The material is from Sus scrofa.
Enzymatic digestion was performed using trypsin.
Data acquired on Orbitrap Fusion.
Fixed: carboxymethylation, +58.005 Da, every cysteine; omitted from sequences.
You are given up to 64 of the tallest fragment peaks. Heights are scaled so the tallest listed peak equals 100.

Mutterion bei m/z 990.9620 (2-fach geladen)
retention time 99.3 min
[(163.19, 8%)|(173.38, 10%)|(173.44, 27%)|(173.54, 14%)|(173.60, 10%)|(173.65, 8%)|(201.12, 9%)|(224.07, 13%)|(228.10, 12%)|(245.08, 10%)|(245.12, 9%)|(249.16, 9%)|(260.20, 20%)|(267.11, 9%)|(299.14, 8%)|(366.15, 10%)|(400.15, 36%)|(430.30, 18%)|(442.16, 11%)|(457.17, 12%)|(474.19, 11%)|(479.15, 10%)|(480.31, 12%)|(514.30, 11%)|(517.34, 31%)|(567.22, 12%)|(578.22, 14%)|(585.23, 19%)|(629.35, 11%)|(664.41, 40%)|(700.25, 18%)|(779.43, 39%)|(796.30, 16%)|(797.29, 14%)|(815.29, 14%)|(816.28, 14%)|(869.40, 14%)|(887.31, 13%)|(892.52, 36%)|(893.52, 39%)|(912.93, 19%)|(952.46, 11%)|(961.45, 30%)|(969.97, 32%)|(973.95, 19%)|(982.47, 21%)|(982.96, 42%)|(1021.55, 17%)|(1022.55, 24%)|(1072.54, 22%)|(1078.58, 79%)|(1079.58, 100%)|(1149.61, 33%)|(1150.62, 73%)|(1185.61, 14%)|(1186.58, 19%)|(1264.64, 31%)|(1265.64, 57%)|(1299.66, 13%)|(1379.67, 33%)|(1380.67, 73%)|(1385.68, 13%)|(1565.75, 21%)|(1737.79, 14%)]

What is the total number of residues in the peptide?
Peptide length = 19 residues.

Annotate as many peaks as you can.
b2-NH3 at 228.10; b2 at 245.12; y2 at 260.20; b4-NH3 at 400.15; y4 at 430.30; b5-NH3 at 457.17; b5 at 474.19; y5 at 517.34; b6-NH3 at 585.23; y6 at 664.41; b7-NH3 at 700.25; y7 at 779.43; b16-NH3 2+ at 796.30; b8-NH3 at 815.29; y8 at 892.52; y8 iso1 at 893.52; y9 at 1021.55; y10 at 1078.58; y10 iso1 at 1079.58; y11 at 1149.61; y12 at 1264.64; y13 at 1379.67

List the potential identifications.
{"R(cit)SGDGQDDAGELDFSGLLK": "firm, 99%"}

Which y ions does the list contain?
y2, y4, y5, y6, y7, y8, y9, y10, y11, y12 and y13.